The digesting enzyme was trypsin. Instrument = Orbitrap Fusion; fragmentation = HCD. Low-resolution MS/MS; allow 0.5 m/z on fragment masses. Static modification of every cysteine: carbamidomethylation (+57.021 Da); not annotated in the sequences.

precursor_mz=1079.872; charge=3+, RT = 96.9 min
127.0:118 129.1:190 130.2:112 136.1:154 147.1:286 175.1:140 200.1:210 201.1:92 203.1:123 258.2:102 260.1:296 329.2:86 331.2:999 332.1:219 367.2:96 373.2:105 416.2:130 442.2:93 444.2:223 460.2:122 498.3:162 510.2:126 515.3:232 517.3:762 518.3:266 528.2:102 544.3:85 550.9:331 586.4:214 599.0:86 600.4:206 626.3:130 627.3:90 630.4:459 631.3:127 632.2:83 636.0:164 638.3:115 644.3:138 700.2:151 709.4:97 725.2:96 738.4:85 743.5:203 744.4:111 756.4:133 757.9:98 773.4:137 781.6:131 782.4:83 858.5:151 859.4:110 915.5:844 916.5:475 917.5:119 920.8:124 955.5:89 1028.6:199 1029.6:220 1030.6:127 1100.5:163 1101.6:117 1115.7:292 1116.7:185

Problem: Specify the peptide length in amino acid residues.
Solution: 32 residues long.

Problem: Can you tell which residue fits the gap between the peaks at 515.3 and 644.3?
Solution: Taking the difference yields 129.0, in agreement with glutamate (E), residue mass 129.0.

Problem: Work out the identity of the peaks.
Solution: [(331.2, "b3 or y3"), (915.5, "y9"), (517.3, "y5"), (916.5, "y9 isotope"), (630.4, "y6"), (550.9, "b10^2+"), (260.1, "y2"), (1115.7, "y11"), (147.1, "y1"), (518.3, "y5 isotope"), (515.3, "b5"), (444.2, "b4"), (1029.6, "b9"), (600.4, "b11^2+"), (743.5, "y7"), (1028.6, "y10"), (1116.7, "y11 isotope"), (636.0, "b12^2+"), (1100.5, "b10"), (498.3, "b5-NH3"), (136.1, "imm Y"), (858.5, "y8"), (175.1, "a2"), (644.3, "b6"), (773.4, "b7"), (756.4, "b7-NH3"), (781.6, "b14^2+"), (626.3, "b6-H2O"), (631.3, "y6 isotope"), (1030.6, "b9 isotope"), (920.8, "y19^2+"), (203.1, "b2"), (460.2, "y4"), (1101.6, "b10 isotope"), (744.4, "y7 isotope")]

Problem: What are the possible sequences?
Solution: AMQIAEEKQAVAQYGSSDSGASLGDILGEALK
Reliability: very strong, 99%

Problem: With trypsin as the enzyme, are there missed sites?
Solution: 1, after K8.

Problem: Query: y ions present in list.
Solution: y1, y2, y4, y5, y6, y7, y8, y9, y10, y11 and y19.

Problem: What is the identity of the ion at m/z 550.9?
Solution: The annotation at m/z 550.9 is b10^2+, which stands for the first 10 residues (AMQIAEEKQA), charge 2+.